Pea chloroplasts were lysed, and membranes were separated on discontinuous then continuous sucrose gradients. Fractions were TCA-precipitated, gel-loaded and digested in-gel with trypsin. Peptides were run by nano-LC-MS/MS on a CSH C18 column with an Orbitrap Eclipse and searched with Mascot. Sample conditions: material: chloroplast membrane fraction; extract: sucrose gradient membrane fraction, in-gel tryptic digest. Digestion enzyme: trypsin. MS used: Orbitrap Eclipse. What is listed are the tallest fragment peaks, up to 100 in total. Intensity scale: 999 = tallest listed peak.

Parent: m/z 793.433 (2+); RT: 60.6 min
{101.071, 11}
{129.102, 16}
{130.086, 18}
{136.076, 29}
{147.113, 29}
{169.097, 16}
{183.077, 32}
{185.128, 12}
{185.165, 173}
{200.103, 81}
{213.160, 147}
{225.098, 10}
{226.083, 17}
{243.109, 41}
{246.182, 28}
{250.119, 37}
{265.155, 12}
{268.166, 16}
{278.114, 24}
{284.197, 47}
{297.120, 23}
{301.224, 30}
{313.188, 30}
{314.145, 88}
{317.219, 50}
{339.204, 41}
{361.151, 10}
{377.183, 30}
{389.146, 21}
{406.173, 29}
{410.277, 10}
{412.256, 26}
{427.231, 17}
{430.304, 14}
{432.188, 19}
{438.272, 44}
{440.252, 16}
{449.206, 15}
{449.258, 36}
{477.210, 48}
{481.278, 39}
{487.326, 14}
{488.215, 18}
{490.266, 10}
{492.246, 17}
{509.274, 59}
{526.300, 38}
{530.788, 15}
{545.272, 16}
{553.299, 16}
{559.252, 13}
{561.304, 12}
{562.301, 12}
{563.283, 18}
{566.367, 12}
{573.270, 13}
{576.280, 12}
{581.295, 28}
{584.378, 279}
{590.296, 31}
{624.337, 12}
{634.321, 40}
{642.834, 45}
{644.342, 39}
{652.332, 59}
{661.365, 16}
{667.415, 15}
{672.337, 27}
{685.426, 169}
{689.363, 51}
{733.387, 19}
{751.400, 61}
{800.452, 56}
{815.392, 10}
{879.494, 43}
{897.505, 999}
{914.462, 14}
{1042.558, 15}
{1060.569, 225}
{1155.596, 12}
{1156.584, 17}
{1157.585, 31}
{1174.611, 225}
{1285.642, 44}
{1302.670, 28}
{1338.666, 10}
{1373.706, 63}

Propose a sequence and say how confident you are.
  VLAQNYPDTPGLAVK: 99%

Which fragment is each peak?
- 897.51: y9
- 584.38: y6
- 1174.61: y11
- 1060.57: y10
- 185.17: a2
- 685.43: y7
- 213.16: b2
- 314.15: internal-AQN
- 200.10: internal-AQ
- 1373.71: y13
- 509.27: b5-NH3
- 800.45: y8
- 689.36: b6
- 317.22: y3
- 477.21: internal-AQNY
- 284.20: b3
- 642.83: y12-H2O++
- 1285.64: y12-NH3
- 438.27: internal-PGLAV
- 879.49: y9-H2O
- 339.20: internal-PGLA
- 243.11: internal-QN
- 526.30: b5
- 250.12: internal-NY-CO
- 449.26: y9++
- 1157.59: y11-NH3
- 313.19: internal-LAQ
- 136.08: imm Y
- 406.17: internal-QNY
- 147.11: y1
- 581.30: internal-PDTPGL
- 246.18: y2
- 1302.67: y12
- 672.34: b6-NH3
- 412.26: b4
- 278.11: internal-NY
- 130.09: y1-NH3
- 427.23: internal-LAQN
- 129.10: y1-H2O
- 440.25: y9-H2O++
- 268.17: internal-PGL
- 661.37: a6
- 530.79: y10++
- 1042.56: y10-H2O
- 667.42: y7-H2O
- 487.33: y5
- 430.30: y4
- 185.13: internal-LA
- 101.07: imm Q

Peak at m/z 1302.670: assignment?
m/z 1302.670: y12, the last 12 residues (QNYPDTPGLAVK), charge 1+.

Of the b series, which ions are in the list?
b2, b3, b4, b5 and b6.

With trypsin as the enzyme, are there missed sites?
There are none.

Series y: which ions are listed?
y1, y2, y3, y4, y5, y6, y7, y8, y9, y10, y11, y12 and y13.